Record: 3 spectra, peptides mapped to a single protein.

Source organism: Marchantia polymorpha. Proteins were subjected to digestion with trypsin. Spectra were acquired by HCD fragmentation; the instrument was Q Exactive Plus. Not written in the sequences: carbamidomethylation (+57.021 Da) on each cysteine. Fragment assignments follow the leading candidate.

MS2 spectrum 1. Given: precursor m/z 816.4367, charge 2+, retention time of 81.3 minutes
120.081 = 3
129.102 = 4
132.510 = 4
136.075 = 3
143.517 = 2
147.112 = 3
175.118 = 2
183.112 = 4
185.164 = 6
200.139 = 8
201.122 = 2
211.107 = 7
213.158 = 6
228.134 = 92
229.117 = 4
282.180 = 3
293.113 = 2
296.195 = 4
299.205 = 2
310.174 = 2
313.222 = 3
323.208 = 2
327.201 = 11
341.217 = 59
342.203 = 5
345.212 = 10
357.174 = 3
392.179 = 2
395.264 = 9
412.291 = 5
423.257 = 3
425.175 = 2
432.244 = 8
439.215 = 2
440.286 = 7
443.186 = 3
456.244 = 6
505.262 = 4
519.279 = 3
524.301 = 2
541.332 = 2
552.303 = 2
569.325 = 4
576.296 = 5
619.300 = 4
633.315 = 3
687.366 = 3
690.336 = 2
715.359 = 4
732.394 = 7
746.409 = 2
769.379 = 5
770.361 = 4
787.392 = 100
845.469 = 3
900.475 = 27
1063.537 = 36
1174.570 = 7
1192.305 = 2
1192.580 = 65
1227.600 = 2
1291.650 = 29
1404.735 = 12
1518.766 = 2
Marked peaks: 147.11 = y1 +K, 345.21 = y3 +PT, 432.24 = y4 +S, 519.28 = y5 +S, 576.30 = y6 +G, 690.34 = y7 +N, 787.39 = y8 +P, 900.48 = y9 +L, 1063.54 = y10 +Y, 1192.58 = y11 +E, 1291.65 = y12 +V, 1404.74 = y13 +L, 1518.77 = y14 +N, 228.13 = b2 +IN, 341.22 = b3 +L, 440.29 = b4 +V, 569.33 = b5 +E, 732.39 = b6 +Y, 845.47 = b7 +L, 129.10 = y1-18, 327.20 = y3-18, 769.38 = y8-18, 770.36 = y8-17, 1174.57 = y11-18, 211.11 = b2-17, 323.21 = b3-18, 423.26 = b4-17, 552.30 = b5-17, 715.36 = b6-17, 200.14 = a2, 313.22 = a3, 412.29 = a4, 541.33 = a5, 185.16 = LV-28 internal, 201.12 = VE-28 internal, 213.16 = LV internal, 229.12 = VE internal, 293.11 = EY internal, 342.20 = LVE internal, 392.18 = VEY internal, 443.19 = PNGSS internal, 456.24 = NLVE internal, 505.26 = LVEY internal, 136.08 = immonium Y
Best hit: INLVEYLPNGSSPTK [99%]

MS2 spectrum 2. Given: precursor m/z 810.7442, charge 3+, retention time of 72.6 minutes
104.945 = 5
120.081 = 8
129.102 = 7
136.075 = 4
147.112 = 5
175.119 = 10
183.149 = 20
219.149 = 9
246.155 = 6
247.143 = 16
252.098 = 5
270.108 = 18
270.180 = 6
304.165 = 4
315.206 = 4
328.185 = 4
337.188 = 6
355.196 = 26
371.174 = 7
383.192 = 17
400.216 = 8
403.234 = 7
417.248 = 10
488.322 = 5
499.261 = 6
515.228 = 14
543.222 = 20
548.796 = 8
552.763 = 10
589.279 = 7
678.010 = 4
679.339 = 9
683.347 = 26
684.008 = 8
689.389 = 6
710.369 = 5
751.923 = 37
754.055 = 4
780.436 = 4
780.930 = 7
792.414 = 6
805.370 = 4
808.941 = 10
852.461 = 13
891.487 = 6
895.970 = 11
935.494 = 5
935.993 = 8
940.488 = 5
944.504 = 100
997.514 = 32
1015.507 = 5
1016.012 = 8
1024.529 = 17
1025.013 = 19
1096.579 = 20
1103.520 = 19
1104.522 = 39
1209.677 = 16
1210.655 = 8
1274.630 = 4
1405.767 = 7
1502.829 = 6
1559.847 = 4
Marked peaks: 175.12 = y1 +R, 246.16 = y2 +A, 689.39 = y7, 940.49 = y10 +GGH, 997.51 = y11 +G, 499.26 = y11(2+), 1096.58 = y12 +V, 548.80 = y12(2+), 1209.68 = y13 +I, 1405.77 = y15 +PV, 1502.83 = y16 +P, 751.92 = y16(2+), 1559.85 = y17 +G, 780.44 = y17(2+), 808.94 = y18(2+) +G, 852.46 = y19(2+) +S, 895.97 = y20(2+) +S, 944.50 = y21(2+) +P, 1024.53 = y22(2+) +C, 270.11 = b3 +DGP, 383.19 = b4 +I, 543.22 = b5 +C, 935.49 = y21-18(2+), 935.99 = y21-17(2+), 1015.51 = y22-18(2+), 1016.01 = y22-17(2+), 252.10 = b3-18, 355.20 = a4, 515.23 = a5, 270.18 = IVG internal, 371.17 = PIC internal
Best hit: DGPICPSSGGPPVIVGGGHSATIAAR [99%]

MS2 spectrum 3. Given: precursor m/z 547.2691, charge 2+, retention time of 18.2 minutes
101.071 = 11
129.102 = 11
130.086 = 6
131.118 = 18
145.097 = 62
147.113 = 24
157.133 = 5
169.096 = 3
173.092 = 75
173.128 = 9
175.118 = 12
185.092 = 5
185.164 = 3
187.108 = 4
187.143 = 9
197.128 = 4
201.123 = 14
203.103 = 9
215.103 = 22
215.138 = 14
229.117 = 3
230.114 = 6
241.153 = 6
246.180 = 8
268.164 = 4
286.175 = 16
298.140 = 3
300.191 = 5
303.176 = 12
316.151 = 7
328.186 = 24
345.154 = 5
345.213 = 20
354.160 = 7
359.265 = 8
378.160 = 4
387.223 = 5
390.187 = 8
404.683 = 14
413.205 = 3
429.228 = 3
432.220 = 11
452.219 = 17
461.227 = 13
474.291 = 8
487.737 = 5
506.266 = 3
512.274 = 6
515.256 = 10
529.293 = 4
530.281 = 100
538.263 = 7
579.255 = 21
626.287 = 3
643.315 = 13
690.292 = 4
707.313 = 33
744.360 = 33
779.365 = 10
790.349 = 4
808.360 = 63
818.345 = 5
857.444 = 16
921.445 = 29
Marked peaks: 175.12 = y1 +R, 303.18 = y3 +GA, 432.22 = y4 +E, 579.26 = y5 +M[+15.9949], 707.31 = y6 +Q, 354.16 = y6(2+), 808.36 = y7 +T, 404.68 = y7(2+), 921.45 = y8 +L, 461.23 = y8(2+), 173.09 = b2 +TA, 286.18 = b3 +L, 387.22 = b4 +T, 515.26 = y5-64, 643.32 = y6-64, 690.29 = y6-17, 345.15 = y6-18(2+), 744.36 = y7-64, 790.35 = y7-18, 857.44 = y8-64, 429.23 = y8-64(2+), 452.22 = y8-18(2+), 487.74 = y9-18(2+), 268.16 = b3-18, 145.10 = a2, 538.26 = prec-18(2+), 187.14 = LT-28 internal, 197.13 = LT-18 internal, 215.14 = LT internal, 230.11 = TQ internal, 101.07 = immonium Q
Best hit: TALTQM[+15.9949]EGAR [99%]

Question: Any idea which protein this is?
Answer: AB hydrolase-1 domain-containing protein (AXG93_3988s1140, A0A176VLS5).

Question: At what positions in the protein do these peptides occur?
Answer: INLVEYLPNGSSPTK (111-125), DGPICPSSGGPPVIVGGGHSATIAAR (194-219), TALTQMEGAR (307-316).

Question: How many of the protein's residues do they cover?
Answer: The peptides cover 51 of the 406 residues, i.e. 13%.